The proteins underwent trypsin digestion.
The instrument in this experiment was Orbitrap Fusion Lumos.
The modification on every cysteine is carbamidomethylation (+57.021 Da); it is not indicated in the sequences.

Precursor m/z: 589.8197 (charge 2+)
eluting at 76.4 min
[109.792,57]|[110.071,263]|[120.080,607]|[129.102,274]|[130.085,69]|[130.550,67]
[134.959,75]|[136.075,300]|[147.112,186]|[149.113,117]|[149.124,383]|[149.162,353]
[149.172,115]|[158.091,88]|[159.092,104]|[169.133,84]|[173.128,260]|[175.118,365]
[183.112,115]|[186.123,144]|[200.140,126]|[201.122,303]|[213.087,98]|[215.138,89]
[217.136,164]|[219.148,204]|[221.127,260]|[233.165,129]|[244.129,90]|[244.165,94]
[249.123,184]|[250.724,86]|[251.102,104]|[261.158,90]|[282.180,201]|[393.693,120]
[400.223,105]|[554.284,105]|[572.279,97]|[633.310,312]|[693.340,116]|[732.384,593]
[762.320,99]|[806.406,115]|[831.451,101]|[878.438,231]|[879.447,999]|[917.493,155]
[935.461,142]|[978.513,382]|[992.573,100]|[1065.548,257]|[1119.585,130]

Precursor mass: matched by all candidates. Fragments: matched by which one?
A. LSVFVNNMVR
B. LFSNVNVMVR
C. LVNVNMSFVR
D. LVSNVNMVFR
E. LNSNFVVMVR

Answer: A (LSVFVNNMVR). For the b and y ions, the match counts are 7 for A, 4 for B, 2 for C, 3 for D and 2 for E.

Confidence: near certain, 99%
Peak labels: 120.08 (immonium F), 158.09 (y1-NH3), 173.13 (a2), 175.12 (y1), 183.11 (b2-H2O), 201.12 (b2), 282.18 (b3-H2O), 633.31 (y5), 732.38 (y6), 879.45 (y7), 978.51 (y8), 1065.55 (y9)